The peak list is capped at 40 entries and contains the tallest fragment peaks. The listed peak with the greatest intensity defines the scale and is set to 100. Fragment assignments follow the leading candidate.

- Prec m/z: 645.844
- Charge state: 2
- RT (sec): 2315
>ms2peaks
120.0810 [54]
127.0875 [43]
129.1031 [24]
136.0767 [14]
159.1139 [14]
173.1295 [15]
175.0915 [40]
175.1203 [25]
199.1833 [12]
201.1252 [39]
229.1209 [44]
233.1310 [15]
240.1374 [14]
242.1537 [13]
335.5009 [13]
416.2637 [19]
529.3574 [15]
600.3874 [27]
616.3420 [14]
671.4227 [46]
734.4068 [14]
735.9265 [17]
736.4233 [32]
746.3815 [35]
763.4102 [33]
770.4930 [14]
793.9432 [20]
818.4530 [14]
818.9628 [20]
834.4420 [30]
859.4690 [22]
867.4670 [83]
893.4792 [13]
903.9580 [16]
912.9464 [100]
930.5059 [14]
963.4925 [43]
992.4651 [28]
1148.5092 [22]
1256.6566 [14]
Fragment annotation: 120.0810 is F immonium, 175.1203 is y1, 201.1252 is a2, 229.1209 is b2, 416.2637 is y3, 616.3420 is y5, 746.3815 is b7, 763.4102 is y6, 834.4420 is y7, 963.4925 is y8
Suggested sequence: DLVEAFAEQIR (prob. 0.99)
Calculated monoisotopic mass: 1289.6616 Da
Matched intensity: 31%
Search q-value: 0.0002
From protein: Methionine synthase (C3Y92_10120, A0A4V0YQU9)
Stretches of unproven order: D1-L2, Q9-I10

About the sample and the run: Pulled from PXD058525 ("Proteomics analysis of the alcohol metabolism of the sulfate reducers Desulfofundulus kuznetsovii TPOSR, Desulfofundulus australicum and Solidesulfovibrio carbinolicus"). The sample: material: cells; genotype: wild type; treatment: electron donor: ethanol; dose: 20 mM; medium: sulfate basal medium with cobalt and vitamin B12; time: mid-exponential phase. enzyme=trypsin. The instrument was Orbitrap Exploris 480, and the fragmentation method was HCD.